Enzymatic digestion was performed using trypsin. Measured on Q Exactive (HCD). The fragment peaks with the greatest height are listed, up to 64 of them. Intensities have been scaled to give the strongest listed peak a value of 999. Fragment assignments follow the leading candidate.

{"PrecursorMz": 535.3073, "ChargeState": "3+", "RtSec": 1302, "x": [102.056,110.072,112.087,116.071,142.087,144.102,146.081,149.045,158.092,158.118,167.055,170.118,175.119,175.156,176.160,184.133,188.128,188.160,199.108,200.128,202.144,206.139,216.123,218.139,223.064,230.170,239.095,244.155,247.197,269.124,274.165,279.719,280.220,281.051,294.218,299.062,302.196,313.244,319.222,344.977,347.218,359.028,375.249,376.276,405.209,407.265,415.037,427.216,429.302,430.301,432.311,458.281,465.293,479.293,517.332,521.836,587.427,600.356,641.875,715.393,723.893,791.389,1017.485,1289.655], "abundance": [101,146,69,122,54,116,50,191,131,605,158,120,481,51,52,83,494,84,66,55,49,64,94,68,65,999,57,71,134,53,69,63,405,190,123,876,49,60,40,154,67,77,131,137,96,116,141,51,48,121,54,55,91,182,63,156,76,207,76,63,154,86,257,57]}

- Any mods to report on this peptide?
  Yes, this peptide has a TMT 6/10/11-plex tag on the N-terminus and a TMT 6/10/11-plex tag on K1.

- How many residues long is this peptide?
  Peptide length = 10 residues.

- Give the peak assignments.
  102.056	E immonium
112.087	R-NH3 immonium
158.092	y1-NH3+
175.119	y1+
230.170	tag ion
294.218	b1++
405.209	y3+
407.265	b3++
479.293	b5++
587.427	b1+
600.356	b7++
641.875	b8-H2O++
715.393	b9++
791.389	y7+
1017.485	y9+

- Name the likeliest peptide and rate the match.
  [+229.1629]-K[+229.1629]PEGSLETER
Confidence: very likely